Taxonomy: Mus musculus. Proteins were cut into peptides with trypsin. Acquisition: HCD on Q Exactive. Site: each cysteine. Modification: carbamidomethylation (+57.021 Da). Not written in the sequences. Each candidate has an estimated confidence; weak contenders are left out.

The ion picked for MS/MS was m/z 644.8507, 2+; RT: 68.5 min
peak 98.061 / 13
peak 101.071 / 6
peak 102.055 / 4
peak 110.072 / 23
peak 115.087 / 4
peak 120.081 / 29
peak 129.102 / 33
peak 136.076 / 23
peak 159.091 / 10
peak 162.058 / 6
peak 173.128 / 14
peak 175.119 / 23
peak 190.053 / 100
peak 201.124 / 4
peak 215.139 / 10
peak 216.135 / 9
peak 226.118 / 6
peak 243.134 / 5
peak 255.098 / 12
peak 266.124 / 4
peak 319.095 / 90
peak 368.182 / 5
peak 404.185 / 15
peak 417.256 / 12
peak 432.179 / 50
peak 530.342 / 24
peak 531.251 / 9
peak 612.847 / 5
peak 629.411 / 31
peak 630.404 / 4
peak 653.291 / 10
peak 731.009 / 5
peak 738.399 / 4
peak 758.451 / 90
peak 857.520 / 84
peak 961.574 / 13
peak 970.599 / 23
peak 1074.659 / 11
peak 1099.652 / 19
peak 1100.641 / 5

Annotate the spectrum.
{"175.119": "y1+ +R", "417.256": "y2+ +K(gg)", "530.342": "y3+ +L", "629.411": "y4+ +V", "758.451": "y5+ +E", "857.520": "y6+ +V", "970.599": "y7+ +L", "1099.652": "y8+ +E", "190.053": "b1+ +(ac)-M(ox)", "319.095": "b2+ +E", "432.179": "b3+ +L", "531.251": "b4+ +V", "255.098": "b2-CH4SO+", "368.182": "b3-CH4SO+", "162.058": "a1+", "404.185": "a3+", "612.847": "precursor-CH4SO++", "215.139": "internal EL-CO", "243.134": "internal EL", "102.055": "imm. E"}

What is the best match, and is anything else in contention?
{"(ac)-M(ox)ELVEVLK(gg)R": 0.99}